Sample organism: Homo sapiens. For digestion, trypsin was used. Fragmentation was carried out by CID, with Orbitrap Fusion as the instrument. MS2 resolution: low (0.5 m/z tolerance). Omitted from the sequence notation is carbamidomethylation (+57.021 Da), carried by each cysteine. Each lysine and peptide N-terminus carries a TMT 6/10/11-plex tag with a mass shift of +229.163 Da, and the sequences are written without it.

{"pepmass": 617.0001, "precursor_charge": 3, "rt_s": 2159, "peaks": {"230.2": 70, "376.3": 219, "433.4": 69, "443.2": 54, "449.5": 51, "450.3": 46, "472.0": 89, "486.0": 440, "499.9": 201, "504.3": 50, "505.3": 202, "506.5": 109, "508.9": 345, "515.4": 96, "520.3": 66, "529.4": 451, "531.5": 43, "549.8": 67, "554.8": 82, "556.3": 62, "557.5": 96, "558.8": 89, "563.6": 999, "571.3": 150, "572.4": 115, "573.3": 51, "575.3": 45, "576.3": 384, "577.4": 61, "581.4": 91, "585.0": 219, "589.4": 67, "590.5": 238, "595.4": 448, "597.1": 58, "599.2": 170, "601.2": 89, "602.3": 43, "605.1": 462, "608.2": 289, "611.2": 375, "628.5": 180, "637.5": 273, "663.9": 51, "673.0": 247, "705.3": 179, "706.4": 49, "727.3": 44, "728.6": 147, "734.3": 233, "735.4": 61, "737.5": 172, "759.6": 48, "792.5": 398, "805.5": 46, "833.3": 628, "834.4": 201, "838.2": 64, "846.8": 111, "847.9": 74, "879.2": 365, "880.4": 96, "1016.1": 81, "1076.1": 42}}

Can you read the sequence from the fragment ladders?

The neutral mass calculated from the precursor m/z 617.0001 and charge 3+ is 1847.978 Da.

The y series is read from the C-terminus and starts from water plus a proton (19.018):
y1 376.3: +357.3 = K(+229.16)
y2 505.3: +129.0 = E
y3 576.3: +71.0 = A
y4 705.3: +129.0 = E
y5 792.5: +87.2 = S
y6 879.2: +86.7 = S
Difference between MH+ and the last y ion: 969.8 = a stretch that the mass alone does not identify

Start at 1.007 (a proton) and follow the b series from the N-terminus:
b2 443.2: +442.2 = perhaps G + R, or N + V, after taking off the terminal +229.16 (order unknown)
b3 571.3: +128.1 = Q
b4 734.3: +163.0 = Y
b5 833.3: +99.0 = V

b 833.3 plus y 879.2 differs from the neutral mass plus two protons by 137.5 = H

So far the sequence reads [442.2]QYVHSSEAEK, with masses in place of the unread parts.

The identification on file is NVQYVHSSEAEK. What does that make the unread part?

Gap 442.2 -> (+229.16)-NV (442.274)
Total: 1847.978 Da calculated, 1847.978 Da from the precursor.

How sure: high
Annotation:
833.3  b5
529.4  b7^2+
486.0  b6^2+
792.5  y5
576.3  y3
611.2  precursor-18^3+
879.2  y6
508.9  y7^2+
637.5  b9^2+
673.0  b10^2+
734.3  b4
376.3  y1
505.3  y2
499.9  y7-18^2+
834.4  b5 iso1
628.5  b9-18^2+
705.3  y4
737.5  b11^2+
571.3  b3
728.6  b11-18^2+
880.4  y6 iso1
558.8  y8^2+
520.3  b7-18^2+
577.4  y3 iso1
735.4  b4 iso1
443.2  b2
663.9  b10-18^2+